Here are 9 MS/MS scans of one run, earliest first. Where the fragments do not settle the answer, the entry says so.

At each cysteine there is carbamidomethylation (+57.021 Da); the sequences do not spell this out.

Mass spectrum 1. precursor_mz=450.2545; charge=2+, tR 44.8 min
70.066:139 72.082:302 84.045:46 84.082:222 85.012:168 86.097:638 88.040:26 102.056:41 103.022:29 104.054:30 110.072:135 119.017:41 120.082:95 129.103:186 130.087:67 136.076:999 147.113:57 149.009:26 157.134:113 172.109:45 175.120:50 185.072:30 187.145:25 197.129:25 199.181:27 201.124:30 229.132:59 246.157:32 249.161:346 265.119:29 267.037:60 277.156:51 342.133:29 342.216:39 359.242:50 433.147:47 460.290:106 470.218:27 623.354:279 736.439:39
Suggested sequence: YLYTIGR[Methyl] (prob. 80%) or other (prob. 20%)
Peak assignments: 86.097 [Imm-L/I], 136.076 [Imm-Y], 172.109 [y1-NH3], 229.132 [y2-NH3], 246.157 [y2], 249.161 [a2], 265.119 [int YT], 277.156 [b2], 342.216 [y3-NH3], 359.242 [y3], 460.290 [y4], 623.354 [y5], 736.439 [y6]

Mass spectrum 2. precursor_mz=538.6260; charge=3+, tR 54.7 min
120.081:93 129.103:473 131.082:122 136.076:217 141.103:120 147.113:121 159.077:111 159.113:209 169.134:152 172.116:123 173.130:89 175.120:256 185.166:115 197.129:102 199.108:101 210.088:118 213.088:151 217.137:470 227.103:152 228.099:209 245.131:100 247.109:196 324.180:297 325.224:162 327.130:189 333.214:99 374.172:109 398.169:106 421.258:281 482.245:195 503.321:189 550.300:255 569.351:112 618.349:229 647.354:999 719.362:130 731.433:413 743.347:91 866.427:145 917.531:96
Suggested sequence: MIKPVPDNAPEFVR at M+1 (prob. 90%)
Monoisotopic mass: 1611.8443 Da; From protein: Pyruvate:ferredoxin (Flavodoxin) oxidoreductase (nifJ, Q1Q552)
Peak assignments: 120.081 [Imm-F], 175.120 [y1], 217.137 [a2], 245.131 [b2], 324.180 [y5(2+)], 325.224 [int KPV], 327.130 [int PDN], 374.172 [int PEF], 398.169 [int PDNA], 421.258 [y3], 550.300 [y4], 569.351 [b5], 647.354 [y5]

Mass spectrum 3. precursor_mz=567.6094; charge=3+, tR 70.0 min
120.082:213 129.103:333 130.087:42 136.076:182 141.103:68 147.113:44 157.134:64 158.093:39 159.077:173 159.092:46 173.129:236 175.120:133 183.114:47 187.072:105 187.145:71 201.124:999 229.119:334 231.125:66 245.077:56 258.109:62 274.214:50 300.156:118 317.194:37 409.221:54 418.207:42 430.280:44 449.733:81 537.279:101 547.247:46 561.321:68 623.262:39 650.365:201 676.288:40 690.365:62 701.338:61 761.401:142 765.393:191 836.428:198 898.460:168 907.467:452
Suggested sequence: DAIDEMKHAEMLAGR[Methyl] (prob. 45%) or other (prob. 55%)
Peak assignments: 159.077 [a2], 187.072 [b2], 300.156 [b3], 317.194 [y3], 430.280 [y4], 449.733 [y8(2+)], 561.321 [y5], 690.365 [y6], 701.338 [y12(2+)], 761.401 [y7], 898.460 [y8]

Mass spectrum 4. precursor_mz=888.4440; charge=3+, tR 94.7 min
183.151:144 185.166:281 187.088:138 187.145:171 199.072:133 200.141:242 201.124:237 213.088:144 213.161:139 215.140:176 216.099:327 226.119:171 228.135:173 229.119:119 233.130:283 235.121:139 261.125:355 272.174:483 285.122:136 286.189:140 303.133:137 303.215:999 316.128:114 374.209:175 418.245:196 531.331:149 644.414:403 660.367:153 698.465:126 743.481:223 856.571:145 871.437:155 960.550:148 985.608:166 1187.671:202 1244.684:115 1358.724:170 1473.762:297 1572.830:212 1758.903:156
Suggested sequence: TNSNNPYLWVDNGSDELVLIDKR at M+1 (prob. 60%) or TNSNN[Deamidated]PYLWVDNGSDELVLIDKR (prob. 20%) or TNSN[Deamidated]NPYLWVDNGSDELVLIDKR (prob. 20%)
From protein: Conserved hypothetical nirN maturation protein (nirN, Q1Q4F3)
Peak assignments for the first candidate: 185.166 [int LV-CO], 199.072 [b2-NH3], 201.124 [int ID-CO], 213.161 [int LV], 216.099 [b2], 229.119 [int ID], 233.130 [int PY-CO], 261.125 [int PY], 285.122 [b3-H2O], 286.189 [y2-NH3], 303.133 [b3], 303.215 [y2], 316.128 [int NSN], 374.209 [int PYL], 418.245 [y3], 531.331 [y4], 644.414 [y5], 743.481 [y6], 856.571 [y7], 871.437 [y15-NH3(2+)], 985.608 [y8], 1187.671 [y10], 1244.684 [y11], 1358.724 [y12], 1473.762 [y13], 1572.830 [y14], 1758.903 [y15]

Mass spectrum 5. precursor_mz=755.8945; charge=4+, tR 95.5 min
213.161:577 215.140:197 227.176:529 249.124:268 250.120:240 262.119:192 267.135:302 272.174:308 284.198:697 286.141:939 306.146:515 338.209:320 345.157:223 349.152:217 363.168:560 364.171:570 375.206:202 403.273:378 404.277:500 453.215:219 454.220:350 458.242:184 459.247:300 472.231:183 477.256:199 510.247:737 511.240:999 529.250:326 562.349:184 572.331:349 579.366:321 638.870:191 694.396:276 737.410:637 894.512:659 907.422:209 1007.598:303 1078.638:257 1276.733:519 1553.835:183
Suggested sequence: VIANYFDSLGEEKGGYPTALSLDYIKR at M+1 (prob. 85%) or other (prob. 15%)
Monoisotopic mass: 3018.5339 Da; From protein: Bifunctional purine biosynthesis protein PurH (purH, Q1Q2A3)
Peak assignments: 213.161 [b2], 284.198 [b3], 349.152 [int ANY], 579.366 [y4], 638.870 [y11(2+)], 694.396 [y5], 894.512 [y7], 1007.598 [y8], 1078.638 [y9], 1276.733 [y11], 1553.835 [y14]

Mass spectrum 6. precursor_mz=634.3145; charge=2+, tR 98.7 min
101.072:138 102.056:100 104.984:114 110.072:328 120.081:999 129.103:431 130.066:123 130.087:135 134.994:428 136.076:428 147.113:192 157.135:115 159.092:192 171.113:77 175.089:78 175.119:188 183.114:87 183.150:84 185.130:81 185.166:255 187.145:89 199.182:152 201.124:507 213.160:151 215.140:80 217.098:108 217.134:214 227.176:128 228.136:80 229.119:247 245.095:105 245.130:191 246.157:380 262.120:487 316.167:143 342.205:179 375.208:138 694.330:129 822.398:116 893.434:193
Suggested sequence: FNLAQFWDGR[Methyl] (prob. 60%) or FNLAQFWD[Methyl]GR (prob. 10%) or other (prob. 30%)
Peak assignments for the first candidate: 101.072 [Imm-Q], 120.081 [Imm-F], 159.092 [Imm-W], 245.095 [b2-NH3], 246.157 [y2], 262.120 [b2], 375.208 [b3], 694.330 [y5], 822.398 [y6], 893.434 [y7]

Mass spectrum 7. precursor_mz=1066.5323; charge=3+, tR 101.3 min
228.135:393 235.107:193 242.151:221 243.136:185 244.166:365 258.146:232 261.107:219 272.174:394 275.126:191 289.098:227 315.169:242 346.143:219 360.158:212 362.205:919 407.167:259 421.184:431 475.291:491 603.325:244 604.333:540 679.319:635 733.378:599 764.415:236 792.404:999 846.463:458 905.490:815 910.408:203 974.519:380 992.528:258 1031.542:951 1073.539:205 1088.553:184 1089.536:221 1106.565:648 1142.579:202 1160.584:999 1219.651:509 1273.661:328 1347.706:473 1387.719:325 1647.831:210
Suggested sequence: IQDHGQILSNLQSSCQNIEGQIEELSQK at M+1 (prob. 98%)
Monoisotopic mass: 3195.5466 Da
Peak assignments: 228.135 [int NL], 242.151 [b2], 243.136 [int IE], 258.146 [y2-NH3], 289.098 [int CQ], 315.169 [int LSN], 362.205 [y3], 475.291 [y4], 604.333 [y5], 679.319 [b6], 733.378 [y6], 792.404 [b7], 846.463 [y7], 905.490 [b8], 974.519 [y8], 992.528 [b9], 1031.542 [y9], 1088.553 [b10-H2O], 1089.536 [b10-NH3], 1106.565 [b10], 1142.579 [y10-H2O], 1160.584 [y10], 1219.651 [b11], 1273.661 [y11], 1347.706 [b12], 1387.719 [y12]

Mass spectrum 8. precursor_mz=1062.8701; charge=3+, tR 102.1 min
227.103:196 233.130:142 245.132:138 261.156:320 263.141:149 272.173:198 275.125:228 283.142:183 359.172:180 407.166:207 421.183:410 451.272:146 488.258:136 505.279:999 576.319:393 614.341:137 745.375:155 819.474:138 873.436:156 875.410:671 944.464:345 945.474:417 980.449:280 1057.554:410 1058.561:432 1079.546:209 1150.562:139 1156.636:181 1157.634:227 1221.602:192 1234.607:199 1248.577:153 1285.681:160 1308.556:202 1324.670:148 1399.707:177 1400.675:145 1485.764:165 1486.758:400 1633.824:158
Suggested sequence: KLVFVESPYM[Oxidation]NWGVGQLAAVSWDAPYNK at M+1 (prob. 55%) or other (prob. 45%)
Peak assignments: 261.156 [y2], 875.410 [y7-H2O], 980.449 [y8], 1150.562 [y10], 1221.602 [y11], 1324.670 [b11]

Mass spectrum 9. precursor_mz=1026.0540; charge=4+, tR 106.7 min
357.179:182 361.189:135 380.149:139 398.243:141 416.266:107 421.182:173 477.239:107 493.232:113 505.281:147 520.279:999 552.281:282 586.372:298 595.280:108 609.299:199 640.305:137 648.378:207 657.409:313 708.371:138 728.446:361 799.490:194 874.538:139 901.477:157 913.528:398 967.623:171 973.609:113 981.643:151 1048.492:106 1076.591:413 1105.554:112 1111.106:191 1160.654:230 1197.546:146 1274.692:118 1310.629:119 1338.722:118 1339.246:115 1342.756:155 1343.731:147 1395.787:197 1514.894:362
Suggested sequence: LFTDYLTNDGGILENIVSFSEGAKPETTLVILKPFEK at M+2 (prob. 80%) or LFTDYLTNDGGILEN[Deamidated]IVSFSEGAKPETTLVILKPFEK at M+1 (prob. 10%)
From protein: Nucleoside diphosphate kinase (ndk, Q1PZI4)
Peak assignments for the first candidate: 357.179 [int LEN], 380.149 [int TDY], 477.239 [b4], 493.232 [int TDYL], 520.279 [y4], 640.305 [b5], 648.378 [y5], 874.538 [y7], 973.609 [y8], 1111.106 [y20(2+)], 1160.654 [y21(2+)], 1197.546 [b11], 1310.629 [b12], 1338.722 [y24(2+)], 1514.894 [y13]

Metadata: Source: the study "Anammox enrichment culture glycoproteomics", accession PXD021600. Organisms in this study: Candidatus Kuenenia stuttgartensis and Candidatus Brocadia sapporoensis. Digestion: trypsin. MS instrument: Q Exactive | fragmentation: HCD.